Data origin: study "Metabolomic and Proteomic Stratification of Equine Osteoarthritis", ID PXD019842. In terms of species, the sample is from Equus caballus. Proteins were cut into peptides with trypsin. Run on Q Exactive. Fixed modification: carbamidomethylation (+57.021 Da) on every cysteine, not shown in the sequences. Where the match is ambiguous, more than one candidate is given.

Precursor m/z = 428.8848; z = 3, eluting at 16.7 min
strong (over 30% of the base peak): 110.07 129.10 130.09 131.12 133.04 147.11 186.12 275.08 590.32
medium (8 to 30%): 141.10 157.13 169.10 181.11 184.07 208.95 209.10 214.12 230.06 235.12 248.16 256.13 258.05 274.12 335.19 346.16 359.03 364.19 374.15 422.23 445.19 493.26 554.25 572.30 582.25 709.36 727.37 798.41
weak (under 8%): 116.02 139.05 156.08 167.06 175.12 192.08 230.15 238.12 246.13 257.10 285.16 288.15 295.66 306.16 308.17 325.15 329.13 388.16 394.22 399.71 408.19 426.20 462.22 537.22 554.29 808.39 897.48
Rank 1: ICNVAHPASSTK (very strong, 99%)
Mods: only the fixed ones; Elemental formula: C53H89N17O18S; Theoretical neutral mass: 1283.6292 Da; Precursor mass error: +2.6 ppm; Bond coverage: 10 of 11; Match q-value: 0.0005; Termini: one end was not made by the enzyme; Residues the ladder does not order: I1-C2
Peak assignments: {"imm(H)": 110.07, "y1-H2O": 129.10, "y1-NH3": 130.09, "imm(C(cam))": 133.04, "internal PA-CO": 141.10, "y1": 147.11, "internal PA": 169.10, "internal AH-CO": 181.11, "internal NV-CO": 186.12, "internal AH": 209.10, "internal NV": 214.12, "y2-H2O": 230.15, "internal HP": 235.12, "internal PAS-H2O": 238.12, "a2": 246.13, "y2": 248.16, "internal PAS": 256.13, "b2": 274.12, "internal CN": 275.08, "internal NVA": 285.16, "y6 2+": 295.66, "internal AHP": 306.16, "internal VAH": 308.17, "y3": 335.19, "y7 2+": 364.19, "internal CNV": 374.15, "b3": 388.16, "y8 2+": 399.71, "y4": 422.23, "internal CNVA": 445.19, "y5": 493.26, "y6-H2O": 572.30, "y6": 590.32, "y7-H2O": 709.36, "y7": 727.37, "y8": 798.41, "y9": 897.48}